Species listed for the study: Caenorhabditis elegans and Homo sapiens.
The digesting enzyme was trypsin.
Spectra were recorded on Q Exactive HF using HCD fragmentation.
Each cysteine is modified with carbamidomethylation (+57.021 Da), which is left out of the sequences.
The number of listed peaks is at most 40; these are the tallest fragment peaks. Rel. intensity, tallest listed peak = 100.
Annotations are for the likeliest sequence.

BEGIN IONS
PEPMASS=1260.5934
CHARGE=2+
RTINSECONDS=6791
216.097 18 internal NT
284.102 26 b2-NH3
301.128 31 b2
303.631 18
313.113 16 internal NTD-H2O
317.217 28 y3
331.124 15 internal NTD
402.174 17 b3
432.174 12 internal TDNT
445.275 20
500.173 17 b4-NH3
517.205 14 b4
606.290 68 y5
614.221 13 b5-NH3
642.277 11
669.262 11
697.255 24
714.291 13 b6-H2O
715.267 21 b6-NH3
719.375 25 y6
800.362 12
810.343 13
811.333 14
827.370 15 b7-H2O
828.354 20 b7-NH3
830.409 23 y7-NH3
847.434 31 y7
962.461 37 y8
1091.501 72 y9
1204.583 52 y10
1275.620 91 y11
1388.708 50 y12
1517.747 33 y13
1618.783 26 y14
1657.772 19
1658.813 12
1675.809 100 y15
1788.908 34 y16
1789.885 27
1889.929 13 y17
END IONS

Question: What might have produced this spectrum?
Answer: WNTDNTLGTEIAIEDQICQ[+0.9840]GLK
Chance of being right: 99%

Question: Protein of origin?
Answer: Non-selective voltage-gated ion channel VDAC2 (VDAC2, P45880, Homo sapiens), residues 86 to 107.

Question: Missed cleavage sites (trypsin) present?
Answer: None present.